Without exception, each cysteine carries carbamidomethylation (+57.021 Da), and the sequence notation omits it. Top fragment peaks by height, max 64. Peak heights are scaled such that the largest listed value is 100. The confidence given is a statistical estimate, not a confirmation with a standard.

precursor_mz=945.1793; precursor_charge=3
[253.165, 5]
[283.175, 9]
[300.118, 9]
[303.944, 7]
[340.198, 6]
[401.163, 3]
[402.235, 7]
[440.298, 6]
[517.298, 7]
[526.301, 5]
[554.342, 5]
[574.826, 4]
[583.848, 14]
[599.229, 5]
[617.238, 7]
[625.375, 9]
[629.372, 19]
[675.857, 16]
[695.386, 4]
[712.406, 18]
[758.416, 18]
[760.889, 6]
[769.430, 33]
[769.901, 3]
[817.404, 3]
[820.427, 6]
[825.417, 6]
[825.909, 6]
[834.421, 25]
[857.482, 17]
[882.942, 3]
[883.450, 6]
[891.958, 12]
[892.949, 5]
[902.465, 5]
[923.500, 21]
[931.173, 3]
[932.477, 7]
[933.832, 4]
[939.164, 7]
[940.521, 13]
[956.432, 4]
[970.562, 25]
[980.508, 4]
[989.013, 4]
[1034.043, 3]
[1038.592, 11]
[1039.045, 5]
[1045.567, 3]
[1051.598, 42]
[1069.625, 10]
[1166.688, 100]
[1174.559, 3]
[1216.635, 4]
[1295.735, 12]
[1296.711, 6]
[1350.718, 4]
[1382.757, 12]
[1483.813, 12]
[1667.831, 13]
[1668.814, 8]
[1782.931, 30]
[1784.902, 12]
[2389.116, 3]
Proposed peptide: IRAVNASGPGKPSDTSEPVLVEARPGTK
Est. probability: 99%
Other contenders: -
Mods: none | Chemical formula: C121H205N37O41 | Theoretical neutral mass: 2832.5094 Da | Error: +2.4 ppm | Explained intensity: 86% | Observed mass: 2832.516 Da | Order not shown by the fragments: I1-V4, P9-G10, S13-D14, A23-R24, P25-K28
Annotated peaks: 402.235 -> y_4 | 629.372 -> y_6 +AR | 758.416 -> y_7 +E | 857.482 -> y_8 +V | 970.562 -> y_9 +L | 1069.625 -> y_10 +V | 1166.688 -> y_11 +P | 583.848 -> y_11++ | 1295.735 -> y_12 +E | 1382.757 -> y_13 +S | 1483.813 -> y_14 +T | 1782.931 -> y_17 +PSD | 891.958 -> y_17++ | 440.298 -> b_4 | 554.342 -> b_5 +N | 625.375 -> b_6 +A | 712.406 -> b_7 +S | 769.430 -> b_8 +G | 923.500 -> b_10 +PG | 1051.598 -> b_11 +K | 526.301 -> b_11++ | 574.826 -> b_12++ +P | 1350.718 -> b_14 +SD | 675.857 -> b_14++ | 769.901 -> b_16++ +TS | 1667.831 -> b_17 +E | 834.421 -> b_17++ | 882.942 -> b_18++ +P | 932.477 -> b_19++ +V | 989.013 -> b_20++ +L | 1216.635 -> b_24++ | 1668.814 -> y_16-NH3 | 883.450 -> y_17-NH3++ | 253.165 -> b_2-NH3 | 695.386 -> b_7-NH3 | 517.298 -> b_11-H2O++ | 760.889 -> b_16-H2O++ | 825.417 -> b_17-H2O++ | 825.909 -> b_17-NH3++ | 980.508 -> b_20-NH3++ | 939.164 -> parent-H2O+++ | 283.175 -> int PGK | 300.118 -> int PSD | 340.198 -> int GPGK | 401.163 -> int PSDT | 617.238 -> int PSDTSE

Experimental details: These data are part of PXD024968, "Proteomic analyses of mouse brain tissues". Source species: Mus musculus. Cleaved with trypsin. These are HCD spectra acquired on Q Exactive HF.